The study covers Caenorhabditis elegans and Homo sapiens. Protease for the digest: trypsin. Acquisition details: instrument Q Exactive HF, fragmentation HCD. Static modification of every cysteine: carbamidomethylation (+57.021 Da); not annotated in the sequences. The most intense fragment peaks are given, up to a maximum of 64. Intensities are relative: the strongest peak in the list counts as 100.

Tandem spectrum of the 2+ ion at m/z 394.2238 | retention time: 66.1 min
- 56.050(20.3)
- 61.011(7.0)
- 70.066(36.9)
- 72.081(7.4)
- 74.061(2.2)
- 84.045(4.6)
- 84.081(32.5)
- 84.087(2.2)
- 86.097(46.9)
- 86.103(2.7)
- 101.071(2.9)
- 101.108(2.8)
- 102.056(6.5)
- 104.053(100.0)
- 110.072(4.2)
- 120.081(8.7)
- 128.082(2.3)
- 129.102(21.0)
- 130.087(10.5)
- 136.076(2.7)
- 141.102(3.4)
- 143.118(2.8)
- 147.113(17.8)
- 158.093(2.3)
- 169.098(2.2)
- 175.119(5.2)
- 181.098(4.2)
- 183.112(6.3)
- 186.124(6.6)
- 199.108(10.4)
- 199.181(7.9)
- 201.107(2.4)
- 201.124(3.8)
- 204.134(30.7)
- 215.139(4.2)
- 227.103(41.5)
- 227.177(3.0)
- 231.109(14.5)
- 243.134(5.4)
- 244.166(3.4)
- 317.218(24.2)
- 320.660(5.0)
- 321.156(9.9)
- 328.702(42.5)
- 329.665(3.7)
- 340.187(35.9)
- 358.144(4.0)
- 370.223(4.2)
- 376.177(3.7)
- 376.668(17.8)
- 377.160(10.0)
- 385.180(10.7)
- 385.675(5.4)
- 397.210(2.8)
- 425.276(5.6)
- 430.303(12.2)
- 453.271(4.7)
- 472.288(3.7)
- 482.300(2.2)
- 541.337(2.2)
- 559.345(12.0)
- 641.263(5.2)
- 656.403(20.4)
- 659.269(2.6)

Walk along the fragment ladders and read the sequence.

The neutral mass is 786.433 Da for the 2+ precursor at m/z 394.2238.

y series (read from the C-terminus; start 19.018, water plus a proton):
y1 147.113: +128.095 = K
y2 204.134: +57.021 = G
y3 317.218: +113.084 = L/I
y4 430.303: +113.085 = L/I
y5 559.345: +129.042 = E
y6 656.403: +97.058 = P
MH+ minus the last y ion: 131.04 = M

The peptide in the match is MPEIIGK, at 786.431 Da by calculation. The ladders do not distinguish L from I.

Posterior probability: 99%
Marked peaks: Imm-M (104.05), Imm-L/I (86.10), y6 2+ (328.70), int PE (227.10), Imm-P (70.07), int PEI (340.19), Imm-K-NH3 (84.08), y2 (204.13), y3 (317.22), y1-H2O (129.10), y6 (656.40), y1 (147.11), y4 (430.30), y5 (559.35), y1-NH3 (130.09), int PE-CO (199.11), int II-CO (199.18), y2-H2O (186.12), Imm-E (102.06), int EI (243.13), int PEII (453.27), Imm-E-H2O (84.05), int EI-CO (215.14), b3 (358.14), int II (227.18), Imm-K (101.11), a2 (201.11), y5-H2O (541.34)